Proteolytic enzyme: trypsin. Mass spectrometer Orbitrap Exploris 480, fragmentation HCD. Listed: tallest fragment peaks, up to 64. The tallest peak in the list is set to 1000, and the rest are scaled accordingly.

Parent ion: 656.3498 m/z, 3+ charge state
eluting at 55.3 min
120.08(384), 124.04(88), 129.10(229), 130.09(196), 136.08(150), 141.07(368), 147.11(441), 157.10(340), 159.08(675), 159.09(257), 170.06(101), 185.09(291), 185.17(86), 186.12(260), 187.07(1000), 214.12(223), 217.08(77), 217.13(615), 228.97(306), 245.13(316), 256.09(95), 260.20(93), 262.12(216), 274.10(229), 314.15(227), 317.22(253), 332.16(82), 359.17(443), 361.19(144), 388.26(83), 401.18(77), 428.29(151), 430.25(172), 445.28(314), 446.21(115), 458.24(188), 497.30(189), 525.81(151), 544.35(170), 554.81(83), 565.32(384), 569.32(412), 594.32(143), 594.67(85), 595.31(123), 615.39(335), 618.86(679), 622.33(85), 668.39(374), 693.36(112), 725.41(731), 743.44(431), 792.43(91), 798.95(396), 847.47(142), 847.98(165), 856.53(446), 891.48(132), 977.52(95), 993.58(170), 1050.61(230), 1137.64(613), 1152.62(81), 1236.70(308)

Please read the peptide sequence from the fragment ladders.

The precursor is at m/z 656.3498, its charge is 3+, and its neutral mass is 1966.028 Da.

y ions: C-terminus first, starting mass water plus a proton (19.018):
y1 147.11: +128.09 = K
y2 260.20: +113.09 = L/I
y3 317.22: +57.02 = G
y4 388.26: +71.04 = A
y5 445.28: +57.02 = G
y6 544.35: +99.07 = V
y7 615.39: +71.04 = A
y8 743.44: +128.05 = Q
y9 856.53: +113.09 = L/I
y10 993.58: +137.05 = H
y11 1050.61: +57.03 = G
y12 1137.64: +87.03 = S
y13 1236.70: +99.06 = V
MH+ - last y ion: 730.33 = residues left unassigned

Stepping through the b ions from the N-terminus, beginning from a proton (1.007):
b ion 187.07: +186.06 = tentatively W, or A + D, or E + G, order unknown
b ion 274.10: +87.03 = S

From b 274.10, y 1236.70 and the neutral mass: 457.24 = residues left unassigned

Result: [gap 186.06]S[gap 457.24]VSGHLQAVGAGLK, incomplete where a mass is shown. Leu and Ile weigh the same, so both are written L.

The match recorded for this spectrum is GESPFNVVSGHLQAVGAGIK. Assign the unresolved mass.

Gap 186.06 -> GE (186.064)
Gap 457.24 -> PFNV (457.233)
Whole peptide: calculated 1966.027 Da, measured 1966.028.

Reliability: secure
Peak assignments: 187.07 b(2) | 725.41 y(15)(2+) | 618.86 y(13)(2+) | 159.08 a(2) | 217.13 int PF-CO | 1137.64 y(12) | 856.53 y(9) | 359.17 int PFN | 147.11 y(1) | 743.44 y(8) | 569.32 y(12)(2+) | 798.95 y(16)(2+) | 120.08 immonium F | 565.32 y(17)(3+) | 668.39 y(14)(2+) | 157.10 int VG | 615.39 y(7) | 245.13 int PF | 445.28 y(5) | 1236.70 y(13) | 185.09 int SP | 186.12 int NV-CO | 317.22 y(3) | 1050.61 y(11) | 129.10 y(1)-H2O | 274.10 b(3) | 314.15 int SPF-H2O | 214.12 int NV | 262.12 int FN | 130.09 y(1)-NH3 | 497.30 y(10)(2+) | 458.24 int PFNV | 993.58 y(10) | 544.35 y(6) | 847.98 y(17)(2+) iso1 | 525.81 y(11)(2+) | 361.19 int FNV | 847.47 y(17)(2+) | 446.21 int SPFN | 256.09 b(3)-H2O | 260.20 y(2) | 388.26 y(4) | 332.16 int SPF | 217.08 int ES